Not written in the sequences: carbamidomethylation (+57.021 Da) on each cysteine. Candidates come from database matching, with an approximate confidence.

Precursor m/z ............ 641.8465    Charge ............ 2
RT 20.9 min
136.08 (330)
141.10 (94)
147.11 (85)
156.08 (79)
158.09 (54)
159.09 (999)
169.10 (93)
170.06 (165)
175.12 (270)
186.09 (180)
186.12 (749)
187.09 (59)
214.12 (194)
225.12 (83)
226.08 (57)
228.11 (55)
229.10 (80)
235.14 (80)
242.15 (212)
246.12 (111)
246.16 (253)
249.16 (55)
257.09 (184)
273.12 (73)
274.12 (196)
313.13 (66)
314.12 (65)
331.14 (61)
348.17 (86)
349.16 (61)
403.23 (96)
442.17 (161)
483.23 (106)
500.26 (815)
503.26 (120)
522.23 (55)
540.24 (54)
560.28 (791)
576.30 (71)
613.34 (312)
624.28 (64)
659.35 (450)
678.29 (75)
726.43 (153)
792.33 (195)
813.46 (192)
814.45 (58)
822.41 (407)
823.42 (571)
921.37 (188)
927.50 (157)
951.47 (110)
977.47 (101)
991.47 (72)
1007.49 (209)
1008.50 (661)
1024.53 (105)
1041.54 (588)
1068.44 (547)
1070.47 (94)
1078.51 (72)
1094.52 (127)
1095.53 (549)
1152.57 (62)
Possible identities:
1. IQNNSIIPNNR [99%]
Modified residues: none
Elemental formula: C53H91N19O18
Calculated mass: 1281.6789 Da
Precursor mass error: -0.4 ppm
Backbone bonds with an ion: 7 of 10
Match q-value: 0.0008
Neutral mass: 1281.678 Da
Labelled peaks:
158.09 y1-NH3
175.12 y1
225.12 b2-NH3
242.15 b2
483.23 y4-NH3
500.26 y4
540.24 b5-NH3
576.30 y10-H2O(2+)
613.34 y5
726.43 y6
813.46 y7
927.50 y8
1024.53 y9-NH3
1041.54 y9
1152.57 y10-NH3
Another precursor seems to contribute: NVFENCDVER/2 at m/z 641.28, with b2 214.12, y3 403.23, y5 678.29, y6 792.33, y7 921.37, y8 1068.44

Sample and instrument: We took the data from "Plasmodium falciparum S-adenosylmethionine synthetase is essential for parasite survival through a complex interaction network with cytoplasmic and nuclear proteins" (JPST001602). Recorded for this sample: organism: Plasmodium falciparum; strain: NF54; extract: streptavidin pull-down of biotinylated proteins; method: nanoLC-MS/MS Orbitrap Exploris 480 DDA positive mode. Cleaved with trypsin. The data were collected using HCD fragmentation.